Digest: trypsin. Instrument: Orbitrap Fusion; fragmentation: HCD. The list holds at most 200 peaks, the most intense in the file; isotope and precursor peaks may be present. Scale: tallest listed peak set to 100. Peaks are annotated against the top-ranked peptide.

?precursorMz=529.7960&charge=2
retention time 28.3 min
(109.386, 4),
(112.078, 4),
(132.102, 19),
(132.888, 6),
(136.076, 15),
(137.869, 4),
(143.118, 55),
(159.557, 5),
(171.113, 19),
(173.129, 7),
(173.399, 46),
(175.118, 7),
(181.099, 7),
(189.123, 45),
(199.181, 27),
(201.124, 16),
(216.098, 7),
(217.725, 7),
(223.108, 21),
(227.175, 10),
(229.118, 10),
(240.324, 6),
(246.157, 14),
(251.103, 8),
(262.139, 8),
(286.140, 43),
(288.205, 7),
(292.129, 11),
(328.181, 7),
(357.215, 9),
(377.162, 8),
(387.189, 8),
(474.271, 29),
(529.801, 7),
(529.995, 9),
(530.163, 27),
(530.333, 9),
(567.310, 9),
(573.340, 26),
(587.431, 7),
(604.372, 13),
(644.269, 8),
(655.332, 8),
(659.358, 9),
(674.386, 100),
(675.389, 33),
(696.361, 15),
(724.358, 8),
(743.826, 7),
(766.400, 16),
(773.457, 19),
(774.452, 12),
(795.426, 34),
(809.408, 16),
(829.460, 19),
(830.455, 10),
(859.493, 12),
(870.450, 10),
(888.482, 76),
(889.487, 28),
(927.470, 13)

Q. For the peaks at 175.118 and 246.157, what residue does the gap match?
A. Peak-to-peak difference 71.039; matches alanine (A), residue mass 71.037.

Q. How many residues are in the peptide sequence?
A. Length: 10 residues.

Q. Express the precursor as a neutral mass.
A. It is 1057.577 Da, since (m/z − 1.00728) × 2 gives that value.

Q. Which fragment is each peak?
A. 175.118 is y1 | 246.157 is y2 | 474.271 is y4 | 573.340 is y5 | 674.386 is y6 | 773.457 is y7 | 888.482 is y8 | 171.113 is b2 | 286.140 is b3 | 567.310 is b6-H2O | 795.426 is b8-H2O | 143.118 is a2 | 529.801 is prec 2+ | 173.129 is int VT-CO | 201.124 is int VT | 229.118 is int ID | 675.389 is y6 isotope | 889.487 is y8 isotope

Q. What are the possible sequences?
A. GIDVTVVEAR
Estimated probability: 0.99